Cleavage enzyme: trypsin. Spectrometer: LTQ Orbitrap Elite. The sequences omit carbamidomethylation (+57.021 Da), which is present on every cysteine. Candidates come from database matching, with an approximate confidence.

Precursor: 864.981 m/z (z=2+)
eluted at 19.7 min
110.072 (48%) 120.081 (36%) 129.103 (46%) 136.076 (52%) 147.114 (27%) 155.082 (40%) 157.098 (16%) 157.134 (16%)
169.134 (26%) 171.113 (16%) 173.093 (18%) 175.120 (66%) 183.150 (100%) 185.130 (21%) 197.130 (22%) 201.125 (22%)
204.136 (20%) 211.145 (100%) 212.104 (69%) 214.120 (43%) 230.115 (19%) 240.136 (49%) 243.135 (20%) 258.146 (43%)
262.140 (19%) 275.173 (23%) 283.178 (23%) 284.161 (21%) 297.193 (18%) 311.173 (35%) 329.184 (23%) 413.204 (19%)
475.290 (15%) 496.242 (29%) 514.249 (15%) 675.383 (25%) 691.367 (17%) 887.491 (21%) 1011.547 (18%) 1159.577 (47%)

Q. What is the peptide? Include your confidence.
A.
1) VGTAIEVATPVSETVAGK (prob. 99%)

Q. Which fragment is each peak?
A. 147.114 (y1); 204.136 (y2); 275.173 (y3); 475.290 (y5); 691.367 (y7); 887.491 (y9); 157.098 (b2); 258.146 (b3); 329.184 (b4); 240.136 (b3-H2O); 311.173 (b4-H2O); 129.103 (a2); 212.104 (GTA-H2O internal); 230.115 (GTA internal); 284.161 (PVS internal); 413.204 (PVSE internal)

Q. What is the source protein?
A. Otoferlin, variant 2 (CSKR_109008, A0A8T1MVC1, Clonorchis sinensis), residues 549 to 566; number of other genes with the same peptide: 1.